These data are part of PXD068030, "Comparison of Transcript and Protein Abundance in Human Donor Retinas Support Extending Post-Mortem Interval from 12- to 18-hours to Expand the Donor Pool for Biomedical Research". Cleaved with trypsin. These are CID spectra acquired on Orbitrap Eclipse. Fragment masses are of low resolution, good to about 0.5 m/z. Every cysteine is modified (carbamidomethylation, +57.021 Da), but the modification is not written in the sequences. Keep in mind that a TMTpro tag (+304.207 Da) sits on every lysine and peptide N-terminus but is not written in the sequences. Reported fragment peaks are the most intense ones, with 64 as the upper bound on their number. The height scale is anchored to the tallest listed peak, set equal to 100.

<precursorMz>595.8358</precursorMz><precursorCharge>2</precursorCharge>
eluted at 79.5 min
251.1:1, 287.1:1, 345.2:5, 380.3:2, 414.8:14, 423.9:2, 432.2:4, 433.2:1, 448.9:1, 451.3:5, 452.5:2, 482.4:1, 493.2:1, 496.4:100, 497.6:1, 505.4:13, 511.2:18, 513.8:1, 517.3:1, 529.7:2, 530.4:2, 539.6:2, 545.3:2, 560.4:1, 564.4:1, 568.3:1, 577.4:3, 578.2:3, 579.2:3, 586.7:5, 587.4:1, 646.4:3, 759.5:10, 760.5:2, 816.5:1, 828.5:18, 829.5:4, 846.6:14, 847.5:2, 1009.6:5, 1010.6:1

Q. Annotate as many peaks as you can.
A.
| m/z | ion |
|---|---|
| 345.2 | y2 +YY |
| 432.2 | y3 +S |
| 545.3 | y4 +I |
| 646.4 | b3 +IVE |
| 759.5 | b4 +I |
| 846.6 | b5 +S |
| 1009.6 | b6 +Y |
| 828.5 | b5-H2O |
| 433.2 | y3 isotope |
| 760.5 | b4 isotope |
| 847.5 | b5 isotope |
| 1010.6 | b6 isotope |

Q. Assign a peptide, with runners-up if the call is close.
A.
* IVEISYY	secure

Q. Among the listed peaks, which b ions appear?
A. b3, b4, b5 and b6.